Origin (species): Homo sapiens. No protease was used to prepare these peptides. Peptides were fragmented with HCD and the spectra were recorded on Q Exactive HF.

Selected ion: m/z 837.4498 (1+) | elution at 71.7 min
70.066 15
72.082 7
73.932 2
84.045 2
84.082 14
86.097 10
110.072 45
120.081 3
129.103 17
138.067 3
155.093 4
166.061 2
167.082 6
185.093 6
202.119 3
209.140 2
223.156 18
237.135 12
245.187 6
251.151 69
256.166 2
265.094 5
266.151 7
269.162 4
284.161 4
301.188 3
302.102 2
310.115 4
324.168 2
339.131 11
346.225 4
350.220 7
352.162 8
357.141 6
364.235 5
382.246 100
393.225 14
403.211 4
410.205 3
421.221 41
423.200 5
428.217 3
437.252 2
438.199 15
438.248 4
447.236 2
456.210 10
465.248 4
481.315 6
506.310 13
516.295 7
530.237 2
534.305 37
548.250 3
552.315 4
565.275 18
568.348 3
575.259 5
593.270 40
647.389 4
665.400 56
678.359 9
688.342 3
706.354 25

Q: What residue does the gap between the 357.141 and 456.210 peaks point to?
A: The spacing of 99.069 matches valine (V), whose residue mass is 99.068.

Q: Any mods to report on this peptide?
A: The answer is no.

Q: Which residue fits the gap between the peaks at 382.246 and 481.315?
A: The gap comes to 99.069. The residue that fits is valine (V), residue mass 99.068.

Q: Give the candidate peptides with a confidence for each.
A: GDPSVHLL (prob. 99%)

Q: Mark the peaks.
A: 382.246 = y3; 251.151 = int. HL; 665.400 = y6; 110.072 = Imm-H; 421.221 = int. PSVH; 593.270 = b6; 534.305 = int. PSVHL; 706.354 = b7; 565.275 = a6; 223.156 = int. HL-28; 70.066 = Imm-P; 438.199 = b5-18; 237.135 = int. VH; 339.131 = b4-18; 456.210 = b5; 86.097 = Imm-L/I; 678.359 = a7; 350.220 = int. VHL; 72.082 = Imm-V; 266.151 = int. PSV-18; 357.141 = b4; 245.187 = y2; 167.082 = int. PS-18; 185.093 = int. PS; 481.315 = y4; 575.259 = b6-18; 364.235 = y3-18; 647.389 = y6-18; 284.161 = int. PSV; 568.348 = y5; 688.342 = b7-18; 428.217 = a5; 209.140 = int. VH-28; 324.168 = int. SVH; 437.252 = int. SVHL

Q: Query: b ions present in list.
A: b4, b5, b6 and b7.